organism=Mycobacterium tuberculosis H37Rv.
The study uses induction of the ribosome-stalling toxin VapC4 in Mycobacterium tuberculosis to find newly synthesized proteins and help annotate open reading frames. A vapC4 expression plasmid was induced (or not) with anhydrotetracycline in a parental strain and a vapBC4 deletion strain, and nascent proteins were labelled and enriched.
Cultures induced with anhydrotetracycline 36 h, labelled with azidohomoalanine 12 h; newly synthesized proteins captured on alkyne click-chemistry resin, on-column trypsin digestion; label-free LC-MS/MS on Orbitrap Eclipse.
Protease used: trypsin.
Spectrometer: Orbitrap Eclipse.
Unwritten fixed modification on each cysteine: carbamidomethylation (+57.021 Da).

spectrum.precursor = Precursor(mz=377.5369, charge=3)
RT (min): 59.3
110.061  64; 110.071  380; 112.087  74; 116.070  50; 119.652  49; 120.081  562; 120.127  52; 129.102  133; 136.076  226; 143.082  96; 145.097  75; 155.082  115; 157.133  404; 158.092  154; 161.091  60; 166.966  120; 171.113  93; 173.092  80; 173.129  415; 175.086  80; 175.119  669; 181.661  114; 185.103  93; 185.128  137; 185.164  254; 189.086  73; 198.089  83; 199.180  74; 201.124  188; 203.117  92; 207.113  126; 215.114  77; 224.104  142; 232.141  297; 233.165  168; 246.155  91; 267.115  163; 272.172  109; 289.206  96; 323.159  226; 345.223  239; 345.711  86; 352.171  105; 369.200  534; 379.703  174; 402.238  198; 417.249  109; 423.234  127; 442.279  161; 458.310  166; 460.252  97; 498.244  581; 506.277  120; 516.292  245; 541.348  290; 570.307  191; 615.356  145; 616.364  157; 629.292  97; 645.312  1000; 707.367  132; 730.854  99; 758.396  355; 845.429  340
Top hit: LATSLFEHGR
Est. probability: 0.99
PTMs: none
Theoretical neutral mass: 1129.5880 Da
Precursor mass error: +0.8 ppm
Matched intensity: 59%
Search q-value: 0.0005
From protein: Large ribosomal subunit protein bL17 (rplQ, P9WHD3)
Taxon: Mycobacterium tuberculosis
Neutral mass: 1129.589 Da
Specificity: one end was not made by the enzyme
Ions assigned:
m/z 110.071: H immonium
m/z 112.087: R-NH3 immonium
m/z 120.081: F immonium
m/z 145.097: internal-AT-CO
m/z 155.082: internal-AT-H2O
m/z 157.133: a2
m/z 158.092: y1-NH3
m/z 161.091: internal-TS-CO
m/z 173.092: internal-AT
m/z 173.129: internal-SL-CO
m/z 175.119: y1
m/z 185.103: y3 2+
m/z 185.128: b2
m/z 189.086: internal-TS
m/z 201.124: internal-SL
m/z 215.114: y2-NH3
m/z 232.141: y2
m/z 323.159: y5 2+
m/z 352.171: y3-NH3
m/z 369.200: y3
m/z 379.703: y6 2+
m/z 498.244: y4
m/z 615.356: b6-H2O
m/z 645.312: y5
m/z 758.396: y6
m/z 845.429: y7